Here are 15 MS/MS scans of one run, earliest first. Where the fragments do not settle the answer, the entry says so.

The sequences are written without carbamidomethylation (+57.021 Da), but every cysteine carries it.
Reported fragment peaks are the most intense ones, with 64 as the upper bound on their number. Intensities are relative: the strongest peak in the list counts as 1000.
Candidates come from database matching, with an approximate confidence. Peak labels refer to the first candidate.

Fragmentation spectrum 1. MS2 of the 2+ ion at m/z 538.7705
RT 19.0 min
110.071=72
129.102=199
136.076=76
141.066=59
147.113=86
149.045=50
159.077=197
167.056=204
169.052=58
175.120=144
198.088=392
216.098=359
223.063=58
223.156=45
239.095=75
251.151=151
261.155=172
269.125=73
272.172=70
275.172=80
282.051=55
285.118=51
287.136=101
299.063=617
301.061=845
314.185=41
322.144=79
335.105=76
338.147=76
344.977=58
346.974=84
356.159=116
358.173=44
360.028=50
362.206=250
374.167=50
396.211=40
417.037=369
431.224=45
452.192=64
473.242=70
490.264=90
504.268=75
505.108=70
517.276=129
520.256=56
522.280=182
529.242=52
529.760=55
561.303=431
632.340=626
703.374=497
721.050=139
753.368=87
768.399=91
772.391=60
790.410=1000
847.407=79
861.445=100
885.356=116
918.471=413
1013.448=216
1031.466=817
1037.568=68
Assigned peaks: 147.113 y1 +K, 790.410 y8, 918.471 y9 +Q, 159.077 b2 +SA, 287.136 b3 +Q, 529.242 b6 +GNA, 129.102 y1-H2O, 772.391 y8-H2O, 141.066 b2-H2O, 269.125 b3-H2O, 529.760 prec-H2O++
Top candidate: SAQGNAASKDK - 45%
Neutral mass: 1075.526 Da

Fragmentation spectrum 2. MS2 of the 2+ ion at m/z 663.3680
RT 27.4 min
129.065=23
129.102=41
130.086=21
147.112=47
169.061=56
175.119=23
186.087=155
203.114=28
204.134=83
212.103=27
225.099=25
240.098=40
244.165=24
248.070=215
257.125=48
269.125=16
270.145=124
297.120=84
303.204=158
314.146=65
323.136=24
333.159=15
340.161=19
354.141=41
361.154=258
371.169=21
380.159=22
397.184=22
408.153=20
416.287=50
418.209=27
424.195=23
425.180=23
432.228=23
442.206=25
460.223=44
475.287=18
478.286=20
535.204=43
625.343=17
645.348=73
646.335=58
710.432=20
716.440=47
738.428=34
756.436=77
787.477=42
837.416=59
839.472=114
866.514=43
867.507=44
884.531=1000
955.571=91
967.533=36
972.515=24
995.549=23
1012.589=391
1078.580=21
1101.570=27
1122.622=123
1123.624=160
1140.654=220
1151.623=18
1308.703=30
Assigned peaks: -
Top candidate: not identified
Neutral mass: 1324.721 Da

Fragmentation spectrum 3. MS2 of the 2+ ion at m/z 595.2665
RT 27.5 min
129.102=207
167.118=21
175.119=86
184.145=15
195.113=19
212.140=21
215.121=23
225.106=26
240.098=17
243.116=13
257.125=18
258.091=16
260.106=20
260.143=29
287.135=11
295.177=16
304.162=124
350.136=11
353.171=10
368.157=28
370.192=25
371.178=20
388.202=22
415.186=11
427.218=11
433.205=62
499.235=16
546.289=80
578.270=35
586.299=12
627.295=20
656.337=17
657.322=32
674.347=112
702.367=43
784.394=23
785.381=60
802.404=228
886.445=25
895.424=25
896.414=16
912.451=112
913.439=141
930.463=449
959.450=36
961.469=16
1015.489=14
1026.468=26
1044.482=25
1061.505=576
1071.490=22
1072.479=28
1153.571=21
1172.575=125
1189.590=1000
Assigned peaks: -
Top candidate: no confident match
Neutral mass: 1188.518 Da
Several fragments fit a peptide of similar m/z: KMQQQLEER, 2+, precursor 595.30. Ions: 175.119 y1, 260.143 b2, 304.162 y2, 388.202 b3, 433.205 y3, 546.289 y4, 674.347 y5, 802.404 y6, 886.445 b7, 930.463 y7, 1015.489 b8, 1061.505 y8

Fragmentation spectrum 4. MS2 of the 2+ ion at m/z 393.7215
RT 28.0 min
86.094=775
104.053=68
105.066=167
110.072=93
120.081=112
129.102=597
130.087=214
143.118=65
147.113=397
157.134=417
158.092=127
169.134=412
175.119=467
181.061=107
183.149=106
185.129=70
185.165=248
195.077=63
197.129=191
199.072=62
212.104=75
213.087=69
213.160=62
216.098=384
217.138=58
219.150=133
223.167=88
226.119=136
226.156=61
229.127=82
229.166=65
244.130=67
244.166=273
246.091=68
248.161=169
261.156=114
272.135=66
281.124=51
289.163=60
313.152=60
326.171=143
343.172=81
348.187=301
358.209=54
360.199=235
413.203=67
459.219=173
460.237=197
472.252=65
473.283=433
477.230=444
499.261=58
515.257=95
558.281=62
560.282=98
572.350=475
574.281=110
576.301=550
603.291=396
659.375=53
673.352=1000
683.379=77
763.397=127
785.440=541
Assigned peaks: 147.113 y1 +K, 261.156 y2 +N, 348.187 y3 +S, 477.230 y4 +E, 576.301 y5 +V, 673.352 y6 +P, 129.102 y1-H2O, 130.087 y1-NH3, 244.130 y2-NH3, 459.219 y4-H2O, 183.149 a2, 326.171 internal PVE, 413.203 internal PVES
Top candidate: LPVESNK - 98%
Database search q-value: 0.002; Neutral mass: 785.428 Da

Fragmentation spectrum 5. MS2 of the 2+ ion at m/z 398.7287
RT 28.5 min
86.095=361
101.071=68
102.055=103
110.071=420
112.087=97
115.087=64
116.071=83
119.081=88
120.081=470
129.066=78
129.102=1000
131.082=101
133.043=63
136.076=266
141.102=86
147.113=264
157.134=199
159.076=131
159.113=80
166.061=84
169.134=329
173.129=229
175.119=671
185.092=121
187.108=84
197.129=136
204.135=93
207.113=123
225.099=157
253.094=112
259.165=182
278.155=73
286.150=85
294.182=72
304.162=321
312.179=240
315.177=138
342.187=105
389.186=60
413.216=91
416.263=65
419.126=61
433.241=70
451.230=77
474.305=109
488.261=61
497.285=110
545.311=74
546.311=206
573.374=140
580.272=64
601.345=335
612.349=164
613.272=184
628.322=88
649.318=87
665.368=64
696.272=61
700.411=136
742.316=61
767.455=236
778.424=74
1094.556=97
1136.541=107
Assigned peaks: -
Top candidate: none found
Neutral mass: 795.443 Da

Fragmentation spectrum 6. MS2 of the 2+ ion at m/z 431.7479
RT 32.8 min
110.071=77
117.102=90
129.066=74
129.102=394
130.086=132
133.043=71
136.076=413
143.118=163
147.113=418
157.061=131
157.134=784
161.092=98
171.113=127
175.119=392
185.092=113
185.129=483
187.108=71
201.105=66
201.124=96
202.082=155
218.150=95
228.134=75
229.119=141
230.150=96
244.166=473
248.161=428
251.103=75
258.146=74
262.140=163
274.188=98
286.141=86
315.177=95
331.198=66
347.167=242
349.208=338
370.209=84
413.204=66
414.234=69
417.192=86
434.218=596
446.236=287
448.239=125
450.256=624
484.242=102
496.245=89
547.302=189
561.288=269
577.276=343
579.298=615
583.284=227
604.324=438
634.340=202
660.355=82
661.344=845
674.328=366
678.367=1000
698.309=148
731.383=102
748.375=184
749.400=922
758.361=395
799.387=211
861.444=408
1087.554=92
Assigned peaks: 147.113 y1 +K, 248.161 y2 +T, 349.208 y3 +T, 450.256 y4 +T, 579.298 y5 +E, 678.367 y6 +V, 749.400 y7 +A, 185.129 b2 +LA, 129.102 y1-H2O, 130.086 y1-NH3, 230.150 y2-H2O, 331.198 y3-H2O, 561.288 y5-H2O, 660.355 y6-H2O, 661.344 y6-NH3, 157.134 a2, 143.118 internal AV-CO, 171.113 internal AV, 201.124 internal VE-CO, 229.119 internal VE
Top candidate: LAVETTTK - 99%
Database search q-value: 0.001; Neutral mass: 861.481 Da

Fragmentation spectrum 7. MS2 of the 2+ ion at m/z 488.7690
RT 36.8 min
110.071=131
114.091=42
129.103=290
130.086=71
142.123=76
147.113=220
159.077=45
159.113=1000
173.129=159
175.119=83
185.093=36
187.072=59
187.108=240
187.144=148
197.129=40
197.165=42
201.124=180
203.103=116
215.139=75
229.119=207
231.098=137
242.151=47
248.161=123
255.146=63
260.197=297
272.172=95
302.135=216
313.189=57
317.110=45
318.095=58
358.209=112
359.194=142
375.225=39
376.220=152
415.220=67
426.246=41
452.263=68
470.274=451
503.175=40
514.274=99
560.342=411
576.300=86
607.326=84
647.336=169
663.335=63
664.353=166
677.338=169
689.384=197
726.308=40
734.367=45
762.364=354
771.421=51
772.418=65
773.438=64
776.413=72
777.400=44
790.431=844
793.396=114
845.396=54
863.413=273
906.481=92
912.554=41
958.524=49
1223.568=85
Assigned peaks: 147.113 y1 +K, 248.161 y2 +T, 376.220 y3 +Q, 560.342 y5 +AI, 689.384 y6 +E, 790.431 y7 +T, 187.108 b2 +SV, 129.103 y1-H2O, 130.086 y1-NH3, 358.209 y3-H2O, 359.194 y3-NH3, 772.418 y7-H2O, 159.113 a2, 302.135 internal TEA, 313.189 internal AIQ, 415.220 internal TEAI
Top candidate: SVTEAIQTK - 95%
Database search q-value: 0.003; Neutral mass: 975.523 Da
Another precursor seems to contribute: KIDSDLEGHPTPR, 3+, precursor 488.92. Ions: 175.119 y1, 272.172 y2, 470.274 y4, 664.353 y6, 793.396 y7, 906.481 y8, 1223.568 y11

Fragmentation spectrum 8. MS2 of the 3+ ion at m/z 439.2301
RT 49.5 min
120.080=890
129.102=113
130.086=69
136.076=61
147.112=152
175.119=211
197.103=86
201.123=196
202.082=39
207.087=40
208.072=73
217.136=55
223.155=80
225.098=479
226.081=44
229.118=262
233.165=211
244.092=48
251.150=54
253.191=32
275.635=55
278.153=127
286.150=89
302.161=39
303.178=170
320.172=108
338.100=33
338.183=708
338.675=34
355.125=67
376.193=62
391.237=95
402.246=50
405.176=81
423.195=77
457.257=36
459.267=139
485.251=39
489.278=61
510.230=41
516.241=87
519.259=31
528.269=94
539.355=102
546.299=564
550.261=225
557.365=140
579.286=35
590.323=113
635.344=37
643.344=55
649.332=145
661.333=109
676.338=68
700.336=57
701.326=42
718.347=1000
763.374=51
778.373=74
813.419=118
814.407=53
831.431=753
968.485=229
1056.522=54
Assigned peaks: -
Top candidate: no peptide assigned
Neutral mass: 1314.668 Da

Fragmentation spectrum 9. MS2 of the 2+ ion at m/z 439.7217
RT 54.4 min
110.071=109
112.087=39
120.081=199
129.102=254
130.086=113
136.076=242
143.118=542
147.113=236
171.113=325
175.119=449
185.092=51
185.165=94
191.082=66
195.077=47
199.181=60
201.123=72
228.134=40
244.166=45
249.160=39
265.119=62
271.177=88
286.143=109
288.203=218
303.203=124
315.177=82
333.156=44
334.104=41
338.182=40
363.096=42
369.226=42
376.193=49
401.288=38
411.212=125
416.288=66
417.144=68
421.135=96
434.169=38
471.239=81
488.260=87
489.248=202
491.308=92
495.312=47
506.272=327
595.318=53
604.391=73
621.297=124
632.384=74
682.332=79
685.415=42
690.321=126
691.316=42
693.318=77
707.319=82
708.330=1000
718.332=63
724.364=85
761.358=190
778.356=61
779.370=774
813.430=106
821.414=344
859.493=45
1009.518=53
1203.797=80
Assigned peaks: -
Top candidate: no reliable match
Neutral mass: 877.429 Da

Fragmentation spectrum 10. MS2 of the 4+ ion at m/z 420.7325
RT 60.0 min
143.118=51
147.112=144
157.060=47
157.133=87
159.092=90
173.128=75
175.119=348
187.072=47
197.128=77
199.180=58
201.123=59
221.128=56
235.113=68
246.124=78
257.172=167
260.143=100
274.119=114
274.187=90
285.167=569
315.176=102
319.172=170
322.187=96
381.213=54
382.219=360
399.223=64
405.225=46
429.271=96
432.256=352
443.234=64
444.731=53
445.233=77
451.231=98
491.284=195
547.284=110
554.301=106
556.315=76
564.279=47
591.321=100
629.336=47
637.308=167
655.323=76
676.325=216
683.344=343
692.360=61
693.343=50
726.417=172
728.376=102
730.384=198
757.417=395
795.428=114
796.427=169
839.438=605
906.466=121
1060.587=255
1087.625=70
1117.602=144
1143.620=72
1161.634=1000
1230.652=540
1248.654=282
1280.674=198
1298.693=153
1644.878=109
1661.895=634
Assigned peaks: -
Top candidate: no confident match
Neutral mass: 1678.901 Da

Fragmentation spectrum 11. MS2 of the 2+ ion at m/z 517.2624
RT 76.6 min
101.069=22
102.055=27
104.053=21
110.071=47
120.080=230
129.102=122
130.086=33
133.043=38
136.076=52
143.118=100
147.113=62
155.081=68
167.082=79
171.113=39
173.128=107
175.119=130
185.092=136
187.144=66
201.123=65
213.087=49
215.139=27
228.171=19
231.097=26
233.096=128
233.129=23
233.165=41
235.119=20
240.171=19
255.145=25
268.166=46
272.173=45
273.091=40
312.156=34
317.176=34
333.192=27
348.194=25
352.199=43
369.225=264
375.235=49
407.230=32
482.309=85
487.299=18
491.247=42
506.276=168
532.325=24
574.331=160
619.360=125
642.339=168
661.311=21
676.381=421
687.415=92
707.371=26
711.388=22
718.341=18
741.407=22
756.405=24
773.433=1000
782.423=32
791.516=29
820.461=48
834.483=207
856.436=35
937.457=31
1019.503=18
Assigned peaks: 175.119 y1 +R, 375.235 y3 +SL, 506.276 y4 +M, 619.360 y5 +L, 676.381 y6 +G, 773.433 y7 +P, 756.405 y7-NH3, 102.055 a1, 233.096 a2, 268.166 internal PGL, 104.053 imm M
Top candidate: EMPGLMSLR - 98%
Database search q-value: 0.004; Neutral mass: 1032.510 Da
Another precursor seems to contribute: GIETEYDVCIPPR, 3+, precursor 516.92. Ions: 171.113 b2, 272.173 y2, 369.225 y3, 482.309 y4, 642.339 y5, 741.407 y6, 856.436 y7, 1019.503 y8

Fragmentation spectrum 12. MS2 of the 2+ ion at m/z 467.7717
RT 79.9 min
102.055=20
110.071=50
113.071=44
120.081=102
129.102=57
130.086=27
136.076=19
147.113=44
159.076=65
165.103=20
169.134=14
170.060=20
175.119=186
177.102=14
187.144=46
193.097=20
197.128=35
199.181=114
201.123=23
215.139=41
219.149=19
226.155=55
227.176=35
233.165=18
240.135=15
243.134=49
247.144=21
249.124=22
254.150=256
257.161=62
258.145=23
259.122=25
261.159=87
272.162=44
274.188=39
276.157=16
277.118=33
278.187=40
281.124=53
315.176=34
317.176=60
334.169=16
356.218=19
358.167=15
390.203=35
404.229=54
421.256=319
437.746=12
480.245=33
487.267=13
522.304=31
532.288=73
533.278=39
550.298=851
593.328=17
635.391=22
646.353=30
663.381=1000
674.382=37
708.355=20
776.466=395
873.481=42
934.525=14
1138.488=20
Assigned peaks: 175.119 y1 +R, 421.256 y3 +VF, 550.298 y4 +E, 663.381 y5 +L, 201.123 b2 +TV, 272.162 b3 +A, 404.229 y3-NH3, 532.288 y4-H2O, 646.353 y5-NH3, 254.150 b3-H2O, 215.139 internal LE-CO, 219.149 internal VF-CO, 243.134 internal LE, 247.144 internal VF, 102.055 imm E, 120.081 imm F
Top candidate: TVALEVFR - 80%; else TVALEFVR - 5%
Two adjacent residues could be the other way round.
Neutral mass: 933.529 Da

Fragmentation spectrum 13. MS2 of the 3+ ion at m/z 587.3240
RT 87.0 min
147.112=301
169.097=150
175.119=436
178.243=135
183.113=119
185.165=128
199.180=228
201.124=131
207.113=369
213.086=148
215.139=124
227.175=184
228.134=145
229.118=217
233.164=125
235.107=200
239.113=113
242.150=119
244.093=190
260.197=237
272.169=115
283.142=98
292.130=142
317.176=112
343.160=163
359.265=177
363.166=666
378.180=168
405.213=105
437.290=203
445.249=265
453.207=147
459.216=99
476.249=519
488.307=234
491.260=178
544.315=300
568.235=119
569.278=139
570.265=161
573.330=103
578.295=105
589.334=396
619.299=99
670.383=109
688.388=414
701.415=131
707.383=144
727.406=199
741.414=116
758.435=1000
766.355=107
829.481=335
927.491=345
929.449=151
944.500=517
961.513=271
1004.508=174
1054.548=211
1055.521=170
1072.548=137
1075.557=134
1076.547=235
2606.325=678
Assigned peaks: -
Top candidate: not identified
Neutral mass: 1758.950 Da

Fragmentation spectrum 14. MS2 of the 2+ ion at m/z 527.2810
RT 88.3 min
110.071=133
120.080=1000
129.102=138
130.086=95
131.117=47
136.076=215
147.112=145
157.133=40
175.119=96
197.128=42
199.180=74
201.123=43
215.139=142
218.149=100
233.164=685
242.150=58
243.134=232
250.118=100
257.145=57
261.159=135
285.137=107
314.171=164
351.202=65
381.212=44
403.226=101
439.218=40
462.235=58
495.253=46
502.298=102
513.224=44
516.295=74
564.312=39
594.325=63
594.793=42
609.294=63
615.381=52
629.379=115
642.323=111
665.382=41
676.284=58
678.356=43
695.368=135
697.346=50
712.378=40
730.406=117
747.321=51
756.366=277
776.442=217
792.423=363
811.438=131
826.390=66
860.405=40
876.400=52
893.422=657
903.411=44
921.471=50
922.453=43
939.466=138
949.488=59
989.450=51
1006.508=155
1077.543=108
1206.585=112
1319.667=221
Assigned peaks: 175.119 y1 +R, 516.295 y4 +LMP, 629.379 y5 +L, 776.442 y6 +F, 250.118 a2, 120.080 imm F, 136.076 imm Y
Top candidate: NYFLLMPR - 70%; else RTTTSTTSAK - 15%
Different peptides fit this precursor.
Neutral mass: 1052.547 Da
Another precursor seems to contribute: FLLEALHNFNYAK, 3+, precursor 527.28. Ions: 147.112 y1, 218.149 y2, 261.159 b2, 381.212 y3, 495.253 y4, 642.323 y5, 756.366 y6, 893.422 y7, 1006.508 y8, 1077.543 y9, 1206.585 y10, 1319.667 y11

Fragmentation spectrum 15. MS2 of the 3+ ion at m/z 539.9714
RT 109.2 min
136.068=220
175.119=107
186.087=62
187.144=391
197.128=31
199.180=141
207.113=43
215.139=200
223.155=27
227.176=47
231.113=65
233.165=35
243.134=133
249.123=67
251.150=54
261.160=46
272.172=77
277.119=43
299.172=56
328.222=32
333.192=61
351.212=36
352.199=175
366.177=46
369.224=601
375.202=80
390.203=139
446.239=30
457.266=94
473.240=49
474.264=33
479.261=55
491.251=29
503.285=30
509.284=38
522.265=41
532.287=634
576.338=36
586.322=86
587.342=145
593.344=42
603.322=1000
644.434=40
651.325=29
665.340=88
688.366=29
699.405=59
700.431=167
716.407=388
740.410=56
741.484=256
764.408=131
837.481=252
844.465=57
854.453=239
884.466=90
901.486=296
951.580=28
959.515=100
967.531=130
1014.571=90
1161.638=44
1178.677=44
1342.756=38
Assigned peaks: -
Top candidate: unassigned
Neutral mass: 1616.892 Da
Several fragments fit a peptide of similar m/z: IDHLWVLPALTVLK, 3+, precursor 540.00. Ions: 366.177 b3, 479.261 b4, 644.434 y6, 665.340 b5, 741.484 y7, 764.408 b6

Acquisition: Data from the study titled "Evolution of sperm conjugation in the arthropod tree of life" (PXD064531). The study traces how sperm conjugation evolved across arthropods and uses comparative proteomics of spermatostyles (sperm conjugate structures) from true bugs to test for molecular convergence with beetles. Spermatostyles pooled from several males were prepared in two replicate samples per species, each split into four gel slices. Protease for the digest: trypsin. Source instrument: Orbitrap Fusion Lumos.